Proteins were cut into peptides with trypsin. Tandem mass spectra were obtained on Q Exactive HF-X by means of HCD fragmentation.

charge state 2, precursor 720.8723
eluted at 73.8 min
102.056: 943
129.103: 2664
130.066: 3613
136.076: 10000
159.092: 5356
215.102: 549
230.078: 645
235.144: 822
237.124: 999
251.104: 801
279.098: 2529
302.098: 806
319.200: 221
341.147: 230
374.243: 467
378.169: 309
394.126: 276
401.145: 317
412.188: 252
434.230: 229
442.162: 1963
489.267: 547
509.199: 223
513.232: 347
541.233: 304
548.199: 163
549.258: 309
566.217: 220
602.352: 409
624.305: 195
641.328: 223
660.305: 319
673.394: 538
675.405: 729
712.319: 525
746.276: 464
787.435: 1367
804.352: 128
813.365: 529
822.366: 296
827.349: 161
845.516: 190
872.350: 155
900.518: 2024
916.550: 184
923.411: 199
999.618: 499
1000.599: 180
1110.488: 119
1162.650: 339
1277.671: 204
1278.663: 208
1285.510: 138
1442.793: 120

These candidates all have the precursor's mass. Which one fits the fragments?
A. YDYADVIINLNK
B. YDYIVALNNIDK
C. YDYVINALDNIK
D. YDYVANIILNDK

C, sequence YDYVINALDNIK. The matched b and y ions number 5 for A, 6 for B, 11 for C and 8 for D.

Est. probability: 0.99
Fragment annotation: {"374.243": "y3", "489.267": "y4", "602.352": "y5", "673.394": "y6", "787.435": "y7", "900.518": "y8", "1162.650": "y10", "1277.671": "y11", "279.098": "b2", "442.162": "b3", "541.233": "b4", "129.103": "y1-H2O", "822.366": "b7-NH3", "251.104": "a2", "513.232": "a4", "230.078": "internal DN", "378.169": "internal DYV", "136.076": "Y immonium"}